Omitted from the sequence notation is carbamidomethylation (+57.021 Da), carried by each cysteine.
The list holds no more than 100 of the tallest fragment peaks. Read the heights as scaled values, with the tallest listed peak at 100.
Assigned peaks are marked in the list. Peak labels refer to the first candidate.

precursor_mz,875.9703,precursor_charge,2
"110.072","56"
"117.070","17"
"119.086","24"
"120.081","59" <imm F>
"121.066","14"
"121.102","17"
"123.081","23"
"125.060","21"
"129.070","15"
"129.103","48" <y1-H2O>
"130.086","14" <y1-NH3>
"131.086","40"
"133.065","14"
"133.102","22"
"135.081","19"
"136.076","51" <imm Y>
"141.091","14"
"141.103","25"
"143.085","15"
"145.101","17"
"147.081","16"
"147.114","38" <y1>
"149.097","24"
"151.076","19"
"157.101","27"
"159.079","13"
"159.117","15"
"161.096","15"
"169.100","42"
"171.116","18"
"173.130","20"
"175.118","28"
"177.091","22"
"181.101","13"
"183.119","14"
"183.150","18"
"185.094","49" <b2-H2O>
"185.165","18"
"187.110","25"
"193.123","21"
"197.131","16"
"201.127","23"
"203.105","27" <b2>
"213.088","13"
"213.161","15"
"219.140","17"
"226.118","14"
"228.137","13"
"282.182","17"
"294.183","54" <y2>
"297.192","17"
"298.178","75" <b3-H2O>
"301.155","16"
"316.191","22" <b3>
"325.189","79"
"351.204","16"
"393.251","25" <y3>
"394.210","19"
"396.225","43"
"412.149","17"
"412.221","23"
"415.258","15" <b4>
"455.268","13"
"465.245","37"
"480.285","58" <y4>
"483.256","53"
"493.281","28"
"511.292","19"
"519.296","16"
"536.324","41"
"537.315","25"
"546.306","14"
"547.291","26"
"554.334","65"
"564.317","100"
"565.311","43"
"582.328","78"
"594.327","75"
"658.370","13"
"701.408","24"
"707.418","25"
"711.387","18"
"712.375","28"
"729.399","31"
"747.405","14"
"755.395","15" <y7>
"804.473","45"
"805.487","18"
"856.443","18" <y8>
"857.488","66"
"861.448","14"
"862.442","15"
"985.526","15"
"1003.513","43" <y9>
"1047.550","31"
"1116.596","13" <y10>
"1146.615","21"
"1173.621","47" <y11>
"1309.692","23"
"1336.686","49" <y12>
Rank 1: TTLVYGIFTTSSSVFK
Certainty: 99%
Close rivals: none in contention
Modifications: none
Formula: C82H127N17O25
Theoretical neutral mass: 1749.9189 Da
Explained intensity: 25%
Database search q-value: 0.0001
Protein: Semaphorin-3C (SEMA3C, Q99985)
Location: 318-333
Organism: Homo sapiens
Observed mass: 1749.926 Da
Residues whose order the peaks leave open: T10-S12

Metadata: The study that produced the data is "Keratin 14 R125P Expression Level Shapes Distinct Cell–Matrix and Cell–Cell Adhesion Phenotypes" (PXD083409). The sample material stems from Homo sapiens. Conditions of this sample: material: integrin adhesion complexes from keratinocytes; time: 72 h culture; extract: DTBP-crosslinked integrin adhesion complex isolation, in-gel trypsin digestion. Cleaved with trypsin. The peptides were measured on Q Exactive HF.